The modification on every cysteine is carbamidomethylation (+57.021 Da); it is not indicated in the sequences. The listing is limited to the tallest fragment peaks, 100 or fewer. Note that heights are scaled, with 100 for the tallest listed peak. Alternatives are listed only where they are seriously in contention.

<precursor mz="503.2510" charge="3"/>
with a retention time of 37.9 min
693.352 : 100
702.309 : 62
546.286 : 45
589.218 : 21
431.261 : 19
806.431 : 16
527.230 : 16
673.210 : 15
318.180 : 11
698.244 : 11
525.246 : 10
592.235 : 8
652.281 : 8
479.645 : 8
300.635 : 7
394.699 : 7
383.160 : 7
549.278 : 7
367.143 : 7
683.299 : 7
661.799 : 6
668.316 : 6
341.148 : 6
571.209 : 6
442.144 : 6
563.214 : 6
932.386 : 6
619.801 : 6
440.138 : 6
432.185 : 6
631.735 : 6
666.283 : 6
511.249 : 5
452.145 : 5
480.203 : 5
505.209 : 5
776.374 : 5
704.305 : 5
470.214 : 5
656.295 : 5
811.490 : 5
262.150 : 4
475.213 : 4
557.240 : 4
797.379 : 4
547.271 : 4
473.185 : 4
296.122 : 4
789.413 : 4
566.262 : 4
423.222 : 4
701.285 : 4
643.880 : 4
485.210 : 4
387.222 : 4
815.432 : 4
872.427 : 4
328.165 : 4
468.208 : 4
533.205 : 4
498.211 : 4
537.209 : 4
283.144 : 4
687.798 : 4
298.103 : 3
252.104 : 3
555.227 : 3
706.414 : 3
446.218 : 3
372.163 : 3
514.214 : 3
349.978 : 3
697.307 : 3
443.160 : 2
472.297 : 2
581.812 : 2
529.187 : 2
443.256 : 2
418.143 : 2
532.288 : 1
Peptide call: FSHCGIIFDLNGK
Estimated confidence: very high
Mods: only the fixed ones; Molecular formula: C68H102N18O19S; Monoisotopic mass: 1506.7289 Da; Matched intensity: 46%; Cleavages seen: 7 of 12; Protein: Permuted papain-like amidase enzyme, YaeF/YiiX, C92 family (SAMN05444388_10460, A0A1M5M622); Position in protein: 72-84
Annotation:
y3 318.180
y4 431.261
y5 546.286
y6 693.352
y7 806.431
b3 372.163
b5 589.218
b6 702.309
y7-NH3 789.413
b5-H2O 571.209
b7-H2O 797.379

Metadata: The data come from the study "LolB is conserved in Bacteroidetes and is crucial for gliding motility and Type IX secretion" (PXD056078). Sampled organism(s): Flavobacterium johnsoniae. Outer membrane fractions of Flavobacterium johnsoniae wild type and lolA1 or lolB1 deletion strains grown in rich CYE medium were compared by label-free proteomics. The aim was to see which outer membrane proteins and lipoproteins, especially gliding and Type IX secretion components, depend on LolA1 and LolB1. The proteins had been digested by trypsin. Source instrument: timsTOF Pro.